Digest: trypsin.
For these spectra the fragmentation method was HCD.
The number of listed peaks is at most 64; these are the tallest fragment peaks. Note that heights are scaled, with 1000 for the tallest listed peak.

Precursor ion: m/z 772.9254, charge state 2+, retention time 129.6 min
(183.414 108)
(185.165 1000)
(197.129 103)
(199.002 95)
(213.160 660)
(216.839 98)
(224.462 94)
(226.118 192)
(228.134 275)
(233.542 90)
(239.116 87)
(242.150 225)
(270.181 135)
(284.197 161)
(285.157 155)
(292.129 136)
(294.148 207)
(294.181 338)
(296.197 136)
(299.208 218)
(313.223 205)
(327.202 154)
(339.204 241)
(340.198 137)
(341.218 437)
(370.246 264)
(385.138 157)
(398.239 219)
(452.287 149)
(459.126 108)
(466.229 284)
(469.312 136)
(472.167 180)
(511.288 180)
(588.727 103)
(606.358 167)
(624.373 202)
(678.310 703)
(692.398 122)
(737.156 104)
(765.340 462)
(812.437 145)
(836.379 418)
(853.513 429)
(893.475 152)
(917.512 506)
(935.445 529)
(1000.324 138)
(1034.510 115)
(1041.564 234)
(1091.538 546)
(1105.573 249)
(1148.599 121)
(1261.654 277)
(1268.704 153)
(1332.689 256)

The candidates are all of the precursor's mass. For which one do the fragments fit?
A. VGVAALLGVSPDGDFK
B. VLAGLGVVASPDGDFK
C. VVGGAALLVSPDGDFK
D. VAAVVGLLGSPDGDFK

The answer is B, VLAGLGVVASPDGDFK. Per candidate, the matched b and y ions number 7 for A, 13 for B, 4 for C and 8 for D.

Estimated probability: 0.90
Annotation:
a2	185.17
b2	213.16
internal GLG	228.13
internal LAG	242.15
internal LGV	270.18
b3	284.20
y2	294.18
a4	313.22
internal GLGV	327.20
b4	341.22
internal PDGD	385.14
y4	466.23
y6	678.31
y7	765.34
y8	836.38
y9	935.45
y10	1034.51
y11	1091.54
y13	1261.65
y14	1332.69